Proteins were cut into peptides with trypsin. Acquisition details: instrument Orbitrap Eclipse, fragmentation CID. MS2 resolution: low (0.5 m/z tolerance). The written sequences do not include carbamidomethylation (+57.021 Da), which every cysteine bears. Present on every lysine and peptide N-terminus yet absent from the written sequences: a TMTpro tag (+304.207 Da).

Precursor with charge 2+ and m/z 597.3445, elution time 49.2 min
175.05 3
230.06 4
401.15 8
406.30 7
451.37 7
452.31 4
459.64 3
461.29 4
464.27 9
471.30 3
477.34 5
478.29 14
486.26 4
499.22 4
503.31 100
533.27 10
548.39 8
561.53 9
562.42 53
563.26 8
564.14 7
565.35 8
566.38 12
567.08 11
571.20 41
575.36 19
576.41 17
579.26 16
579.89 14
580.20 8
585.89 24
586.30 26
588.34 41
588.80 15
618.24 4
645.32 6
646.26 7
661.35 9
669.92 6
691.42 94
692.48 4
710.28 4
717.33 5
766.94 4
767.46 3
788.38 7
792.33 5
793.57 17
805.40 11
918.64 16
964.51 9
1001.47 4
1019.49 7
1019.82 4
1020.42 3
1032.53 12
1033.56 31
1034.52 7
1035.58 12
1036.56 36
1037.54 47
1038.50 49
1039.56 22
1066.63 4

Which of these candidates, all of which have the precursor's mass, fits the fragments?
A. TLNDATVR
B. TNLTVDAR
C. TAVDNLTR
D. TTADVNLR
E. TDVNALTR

Chosen: C (TAVDNLTR).

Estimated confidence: 0.99
Peaks accounted for: y1 (175.05) | b1 (406.30) | b2 (477.34) | y4-NH3 (486.26) | y4 (503.31) | a3 (548.39) | b3 (576.41) | precursor-H2O^2 (588.34) | b4 (691.42) | b4 M+1 (692.48) | y6 (717.33) | b5 (805.40) | b6 (918.64) | b7 (1019.49)